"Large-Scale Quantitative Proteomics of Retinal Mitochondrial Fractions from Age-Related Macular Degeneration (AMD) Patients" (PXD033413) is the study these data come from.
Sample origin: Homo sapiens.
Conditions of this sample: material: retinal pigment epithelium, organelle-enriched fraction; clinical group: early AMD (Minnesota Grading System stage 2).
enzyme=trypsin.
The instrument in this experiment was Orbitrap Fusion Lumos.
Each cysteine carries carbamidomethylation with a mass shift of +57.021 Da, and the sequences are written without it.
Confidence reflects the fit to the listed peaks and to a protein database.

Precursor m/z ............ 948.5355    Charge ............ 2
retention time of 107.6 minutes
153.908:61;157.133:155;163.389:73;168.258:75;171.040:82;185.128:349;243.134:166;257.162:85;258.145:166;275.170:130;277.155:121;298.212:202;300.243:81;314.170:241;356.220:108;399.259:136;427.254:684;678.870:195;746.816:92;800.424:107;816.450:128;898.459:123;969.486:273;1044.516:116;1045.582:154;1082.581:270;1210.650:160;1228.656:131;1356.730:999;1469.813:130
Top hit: LALELPDVTKEDLAIQK
Reliability: 90%
Modified residues: none | Formula: C85H146N20O28 | Monoisotopic mass: 1895.0615 Da | Precursor error: -2.7 ppm | Backbone bonds with an ion: 7 of 16 | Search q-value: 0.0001 | Precursor neutral mass: 1895.056 Da
Explained peaks: 157.133 is a2; 185.128 is b2; 243.134 is internal LE; 257.162 is y2-H2O; 258.145 is y2-NH3; 275.170 is y2; 298.212 is b3; 314.170 is internal ALE; 356.220 is internal LEL; 399.259 is a4; 427.254 is b4; 678.870 is y12(2+); 816.450 is y7; 1045.582 is y9; 1356.730 is y12; 1469.813 is y13